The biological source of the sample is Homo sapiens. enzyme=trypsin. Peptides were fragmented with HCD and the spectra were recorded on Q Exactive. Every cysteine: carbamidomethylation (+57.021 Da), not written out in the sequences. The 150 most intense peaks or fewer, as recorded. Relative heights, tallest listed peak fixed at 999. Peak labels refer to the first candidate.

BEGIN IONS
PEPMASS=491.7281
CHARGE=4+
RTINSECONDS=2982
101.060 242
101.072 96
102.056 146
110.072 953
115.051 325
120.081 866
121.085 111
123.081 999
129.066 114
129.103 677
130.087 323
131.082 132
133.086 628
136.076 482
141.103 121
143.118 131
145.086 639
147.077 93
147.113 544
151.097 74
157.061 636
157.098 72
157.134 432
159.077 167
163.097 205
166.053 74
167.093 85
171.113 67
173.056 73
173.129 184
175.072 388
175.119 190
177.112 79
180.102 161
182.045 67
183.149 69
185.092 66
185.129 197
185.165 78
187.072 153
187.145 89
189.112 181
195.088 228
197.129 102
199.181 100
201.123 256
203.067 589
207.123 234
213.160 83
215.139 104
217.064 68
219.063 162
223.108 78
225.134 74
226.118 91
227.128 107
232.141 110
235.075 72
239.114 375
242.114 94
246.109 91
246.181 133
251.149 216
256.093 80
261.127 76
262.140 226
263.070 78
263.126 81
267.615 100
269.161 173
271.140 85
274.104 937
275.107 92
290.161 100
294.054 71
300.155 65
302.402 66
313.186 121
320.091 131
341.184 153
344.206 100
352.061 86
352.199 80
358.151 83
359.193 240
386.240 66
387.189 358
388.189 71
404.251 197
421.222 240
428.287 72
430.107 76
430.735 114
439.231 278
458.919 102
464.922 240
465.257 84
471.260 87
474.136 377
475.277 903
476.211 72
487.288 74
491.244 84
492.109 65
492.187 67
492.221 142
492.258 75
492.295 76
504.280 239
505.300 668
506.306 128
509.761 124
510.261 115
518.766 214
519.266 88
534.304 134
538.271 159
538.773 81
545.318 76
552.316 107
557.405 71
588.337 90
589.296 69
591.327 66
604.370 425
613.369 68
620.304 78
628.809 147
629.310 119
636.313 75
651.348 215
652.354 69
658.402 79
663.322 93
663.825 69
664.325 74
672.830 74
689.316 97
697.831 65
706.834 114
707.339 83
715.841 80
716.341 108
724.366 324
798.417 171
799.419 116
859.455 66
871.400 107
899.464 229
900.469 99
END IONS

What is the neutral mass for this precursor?
Multiplying (m/z − 1.00728) by 4 gives a neutral mass of 1962.883 Da.

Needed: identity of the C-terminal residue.
The residue is lysine (K).

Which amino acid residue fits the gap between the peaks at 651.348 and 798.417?
The spacing of 147.069 matches phenylalanine (F), whose residue mass is 147.068.

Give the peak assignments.
147.113,y1 +K
262.140,y2 +D
504.280,y3 +K[GG]
651.348,y4 +F
798.417,y5 +F
899.464,y6 +T
518.766,y7^2 +H
628.809,y9^2 +YG
715.841,y11^2 +SS
203.067,b2 +SD
274.104,b3 +A
387.189,b4 +L
129.103,y1-18
130.087,y1-17
509.761,y7-18^2
538.271,y8-18^2
663.322,y10-18^2
706.834,y11-18^2
256.093,b3-18
175.072,a2
246.109,a3
359.193,a4
300.155,internal DAL
358.151,internal YGH
110.072,H immonium
120.081,F immonium
136.076,Y immonium
121.085,F immonium 13C
275.107,b3 13C
388.189,b4 13C
510.261,y7-18^2 13C
519.266,y7^2 13C
538.773,y8-18^2 13C
629.310,y9^2 13C
652.354,y4 13C
663.825,y10-18^2 13C
664.325,y10-18^2 13C2
707.339,y11-18^2 13C
716.341,y11^2 13C
799.419,y5 13C
900.469,y6 13C

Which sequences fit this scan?
SDALM[Oxidation]SSYGHTFFK[GG]DK (prob. 99%)
Probably mixed in: HTLSIGDM[Oxidation]VTGTVK (3+), giving b2 239.114, y2 246.181, b3 352.199, y4 404.251, b4 439.231, y5 505.300, b5 552.316, y6 604.370, b7 724.366, b8 871.400